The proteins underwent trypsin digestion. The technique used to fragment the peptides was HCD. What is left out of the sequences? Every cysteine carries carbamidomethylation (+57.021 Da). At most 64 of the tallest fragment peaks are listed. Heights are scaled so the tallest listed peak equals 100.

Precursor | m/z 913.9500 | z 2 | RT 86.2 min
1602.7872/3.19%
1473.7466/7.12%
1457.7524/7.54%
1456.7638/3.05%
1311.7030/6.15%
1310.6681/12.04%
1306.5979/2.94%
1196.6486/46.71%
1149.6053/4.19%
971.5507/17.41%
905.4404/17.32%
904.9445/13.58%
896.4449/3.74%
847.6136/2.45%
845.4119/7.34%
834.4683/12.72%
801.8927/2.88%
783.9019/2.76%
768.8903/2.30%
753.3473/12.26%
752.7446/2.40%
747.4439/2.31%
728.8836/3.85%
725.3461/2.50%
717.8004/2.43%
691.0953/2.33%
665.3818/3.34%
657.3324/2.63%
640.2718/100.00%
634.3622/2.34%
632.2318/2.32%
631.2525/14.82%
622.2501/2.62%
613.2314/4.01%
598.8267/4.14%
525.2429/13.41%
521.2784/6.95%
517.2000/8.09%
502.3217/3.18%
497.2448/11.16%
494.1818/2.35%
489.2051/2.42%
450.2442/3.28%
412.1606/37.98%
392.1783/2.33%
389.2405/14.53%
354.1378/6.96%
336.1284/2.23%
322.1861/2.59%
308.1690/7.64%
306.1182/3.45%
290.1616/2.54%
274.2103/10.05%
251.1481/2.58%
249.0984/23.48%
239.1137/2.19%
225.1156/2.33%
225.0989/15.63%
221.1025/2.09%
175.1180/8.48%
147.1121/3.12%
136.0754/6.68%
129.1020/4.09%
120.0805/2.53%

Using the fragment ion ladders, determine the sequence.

For the precursor at m/z 913.9500 in charge state 2+, the neutral mass is 1825.885 Da.

y series from the C-terminal end, starting value H2O + H+ (19.018):
y1 175.1180: +156.1002 = R
y2 322.1861: +147.0681 = F
y3 450.2442: +128.0581 = Q
y4 521.2784: +71.0342 = A
y5 634.3622: +113.0838 = L/I
y6 747.4439: +113.0817 = L/I
y7 834.4683: +87.0244 = S
y(n) 1196.6486: +362.1803 = an unread stretch
y(n) 1473.7466: +277.0980 = a gap that fits N + Y (order open)
y(n) 1602.7872: +129.0406 = E
Going from the last y ion to the whole peptide (MH+): 224.11 = a gap that fits H + S (order open)

The b ions, taken from the N-terminus, build up from a proton (1.007):
b2 225.0989: +224.0916 = a gap that fits H + S (order open)
b3 354.1378: +129.0389 = E
b4 517.2000: +163.0622 = Y
b5 631.2525: +114.0525 = N

That gives [224.0916 Da]EYN[362.1803 Da]SLLAQFR; these steps do not settle the rest. Each L may be isoleucine.

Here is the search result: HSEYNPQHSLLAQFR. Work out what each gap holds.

224.0916 Da is HS, whose residues add up to 224.091.
362.1803 Da is PQH, whose residues add up to 362.170.
The whole peptide comes to 1825.886 Da, against 1825.885 measured.

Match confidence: confident, 99%
Marked peaks: imm(F) = 120.0805, imm(Y) = 136.0754, y1 = 175.1180, b2 = 225.0989, y2 = 322.1861, b3-H2O = 336.1284, b3 = 354.1378, y3 = 450.2442, a4 = 489.2051, int. SEYN = 494.1818, b4 = 517.2000, y4 = 521.2784, y10^2 = 598.8267, b5-H2O = 613.2314, b5 = 631.2525, y5 = 634.3622, y6 = 747.4439, b13^2 = 753.3473, y13^2 = 801.8927, y7 = 834.4683, y14^2 = 845.4119, prec-H2O^2 = 904.9445, prec-NH3^2 = 905.4404, y8 = 971.5507, y10 = 1196.6486, b11 = 1306.5979, y11 = 1310.6681, y12 = 1473.7466, y13 = 1602.7872